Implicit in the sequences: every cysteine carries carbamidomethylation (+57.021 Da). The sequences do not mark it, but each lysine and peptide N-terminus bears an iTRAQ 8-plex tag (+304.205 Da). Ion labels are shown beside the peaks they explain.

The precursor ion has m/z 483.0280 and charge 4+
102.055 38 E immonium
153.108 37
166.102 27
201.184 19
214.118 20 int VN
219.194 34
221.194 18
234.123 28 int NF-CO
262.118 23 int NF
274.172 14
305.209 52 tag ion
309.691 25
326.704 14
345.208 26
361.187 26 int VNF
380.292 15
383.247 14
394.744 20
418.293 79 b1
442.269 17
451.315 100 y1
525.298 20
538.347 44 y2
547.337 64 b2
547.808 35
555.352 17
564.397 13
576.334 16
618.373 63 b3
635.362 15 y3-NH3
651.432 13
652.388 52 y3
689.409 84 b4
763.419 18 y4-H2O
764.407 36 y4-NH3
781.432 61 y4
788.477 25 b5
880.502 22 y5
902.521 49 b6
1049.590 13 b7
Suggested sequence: IEAAVNFVENSK
How sure: 99%
Modified residues: only the fixed ones | Protein match: Carbamate kinase (PHATRDRAFT_24238, B7GEM7) | Location: 266-277 | Species: Phaeodactylum tricornutum

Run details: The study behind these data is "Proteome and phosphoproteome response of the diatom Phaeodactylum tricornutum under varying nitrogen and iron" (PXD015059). The material is from Phaeodactylum tricornutum. Conditions of this sample: material: cells. For digestion, trypsin was used. Instrument used: LTQ Orbitrap Velos.